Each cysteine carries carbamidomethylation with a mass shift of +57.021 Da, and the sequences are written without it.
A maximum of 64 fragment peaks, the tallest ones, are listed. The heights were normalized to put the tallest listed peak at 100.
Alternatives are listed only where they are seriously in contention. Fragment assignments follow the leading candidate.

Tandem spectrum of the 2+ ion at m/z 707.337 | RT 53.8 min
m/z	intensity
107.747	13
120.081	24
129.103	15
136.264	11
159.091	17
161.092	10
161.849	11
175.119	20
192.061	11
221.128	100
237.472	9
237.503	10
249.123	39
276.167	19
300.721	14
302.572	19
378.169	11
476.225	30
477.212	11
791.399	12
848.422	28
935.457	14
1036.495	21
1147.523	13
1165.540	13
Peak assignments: y1 175.119; y2 276.167; y6 791.399; y7 848.422; y8 935.457; y9 1036.495; y10 1165.540; b2 249.123; b3 378.169; y3-H2O 476.225; y3-NH3 477.212; y10-H2O 1147.523; a2 221.128; immonium F 120.081; immonium W 159.091
First choice: TFETSGPSLW[Dioxidation]TR
Certainty: 85%
Modifications: dioxidation on W10 | Elemental formula: C62H92N16O22 | Theoretical neutral mass: 1412.6572 Da | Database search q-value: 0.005 | Residues the ladder does not order: T1-F2, P7-W10

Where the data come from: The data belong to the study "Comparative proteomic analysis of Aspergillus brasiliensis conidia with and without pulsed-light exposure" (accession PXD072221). Taxonomy: Aspergillus brasiliensis CBS 101740. Conditions of this sample: strain: CBS 101740; material: conidia; treatment: untreated control; dose: 0 J/cm2. Digested with trypsin. The spectra were recorded on Q Exactive HF.